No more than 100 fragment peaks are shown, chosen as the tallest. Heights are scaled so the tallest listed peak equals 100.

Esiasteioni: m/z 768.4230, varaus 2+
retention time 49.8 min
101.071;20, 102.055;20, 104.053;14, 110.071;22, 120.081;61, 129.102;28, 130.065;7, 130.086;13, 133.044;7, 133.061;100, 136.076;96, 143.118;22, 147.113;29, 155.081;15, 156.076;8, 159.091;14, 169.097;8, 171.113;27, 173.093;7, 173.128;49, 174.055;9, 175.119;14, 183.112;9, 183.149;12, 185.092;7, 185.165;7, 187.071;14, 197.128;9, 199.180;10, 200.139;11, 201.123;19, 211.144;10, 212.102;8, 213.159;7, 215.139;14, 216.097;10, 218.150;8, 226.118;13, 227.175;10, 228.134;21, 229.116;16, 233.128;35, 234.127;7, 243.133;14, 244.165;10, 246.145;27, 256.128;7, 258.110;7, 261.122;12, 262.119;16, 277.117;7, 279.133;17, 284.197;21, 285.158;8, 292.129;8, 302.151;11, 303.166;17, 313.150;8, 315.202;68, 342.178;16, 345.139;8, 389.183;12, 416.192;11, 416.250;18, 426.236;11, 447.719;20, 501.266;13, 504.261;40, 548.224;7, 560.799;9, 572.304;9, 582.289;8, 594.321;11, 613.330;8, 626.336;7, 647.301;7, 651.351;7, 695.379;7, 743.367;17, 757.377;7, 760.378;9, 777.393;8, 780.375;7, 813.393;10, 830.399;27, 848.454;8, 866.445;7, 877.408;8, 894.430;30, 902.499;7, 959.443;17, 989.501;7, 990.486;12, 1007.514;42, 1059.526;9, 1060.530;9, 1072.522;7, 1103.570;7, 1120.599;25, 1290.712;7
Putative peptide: IPQSPQENLILGLN
Reliability: 99%
Other possibilities: -
Mods: none | Formula: C68H114N18O22 | Calculated monoisotopic mass: 1534.8355 Da | Precursor error: -2.6 ppm | Backbone bonds with an ion: 9 of 13 | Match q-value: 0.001 | Observed mass: 1534.831 Da | Residues whose order the peaks leave open: I1-P2, Q3-S4, P5-Q6, E7-N8
Interpreted peaks: 101.071 (immonium Q), 102.055 (immonium E), 133.061 (y1), 183.149 (a2), 211.144 (b2), 228.134 (y2-H2O), 229.116 (y2-NH3), 246.145 (y2), 284.197 (internal ILG), 285.158 (y3-H2O), 303.166 (y3), 313.150 (internal PQS), 416.250 (y4), 426.236 (b4), 582.289 (internal PQENL), 651.351 (b6), 877.408 (b8-NH3), 894.430 (b8), 989.501 (b9-H2O), 990.486 (b9-NH3), 1007.514 (b9), 1103.570 (b10-NH3), 1120.599 (b10), 1290.712 (b12)

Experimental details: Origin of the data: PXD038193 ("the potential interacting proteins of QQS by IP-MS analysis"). The origin of the sample is Arabidopsis thaliana. Sample conditions: material: anthers; time: flower stage 12-15; genotype: QQS overexpression (35S:QQS-Flag); extract: anti-FLAG immunoprecipitation. Protease: trypsin. Recorded with HCD fragmentation (instrument: LTQ).